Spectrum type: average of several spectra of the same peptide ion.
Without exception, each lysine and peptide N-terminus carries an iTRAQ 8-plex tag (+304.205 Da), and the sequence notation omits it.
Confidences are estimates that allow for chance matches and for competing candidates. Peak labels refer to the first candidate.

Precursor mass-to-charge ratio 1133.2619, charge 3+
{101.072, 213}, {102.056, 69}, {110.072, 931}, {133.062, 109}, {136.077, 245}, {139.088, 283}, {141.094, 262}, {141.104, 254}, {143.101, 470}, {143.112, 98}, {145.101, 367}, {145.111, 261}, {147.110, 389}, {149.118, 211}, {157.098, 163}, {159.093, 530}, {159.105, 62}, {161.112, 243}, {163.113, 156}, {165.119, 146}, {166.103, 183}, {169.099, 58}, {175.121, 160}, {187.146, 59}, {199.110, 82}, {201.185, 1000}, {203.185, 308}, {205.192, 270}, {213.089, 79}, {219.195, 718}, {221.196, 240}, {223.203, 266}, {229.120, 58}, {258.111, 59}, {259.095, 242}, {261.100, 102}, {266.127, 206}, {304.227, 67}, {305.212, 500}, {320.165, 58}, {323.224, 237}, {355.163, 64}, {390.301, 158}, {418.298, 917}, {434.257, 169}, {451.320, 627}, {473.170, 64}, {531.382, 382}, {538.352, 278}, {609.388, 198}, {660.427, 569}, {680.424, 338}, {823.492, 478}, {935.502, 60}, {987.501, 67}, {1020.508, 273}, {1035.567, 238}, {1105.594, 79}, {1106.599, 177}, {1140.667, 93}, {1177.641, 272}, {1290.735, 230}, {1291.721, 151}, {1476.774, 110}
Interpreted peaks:
mz,ion
101.072,imm Q
102.056,imm E
110.072,imm H
136.077,imm Y
159.093,imm W
213.089,internal-PD
258.111,internal-QE
266.127,internal-QH
305.212,tag ion
355.163,internal-PDAA
390.301,a1
418.298,b1
451.320,y1
531.382,b2
538.352,y2
609.388,y3
660.427,b3
680.424,y4
823.492,b4
935.502,b13 2+
1035.567,b6
1106.599,b7
1140.667,y8
1177.641,b8
1290.735,b9
1291.721,b9 isotope
Rank 1: LLEYPDAALWQHQQEMFEAIAASK (99%)
Mods: only the fixed ones
Chemical formula: C141[13C]14H237N37[15N]2O44S
Calculated monoisotopic mass: 3396.7638 Da
Explained intensity: 49%
Bond coverage: 14 of 23
From protein: Nitrate reductase molybdenum cofactor assembly chaperone NarJ (narJ, P0AF26)
Protein positions: 10-33
Taxon: Escherichia coli
Residues whose order the peaks leave open: P5-D6, W10-Q13, Q14-M16, F17-I20

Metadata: Sample species: Escherichia coli. Precursor fragmentation: HCD.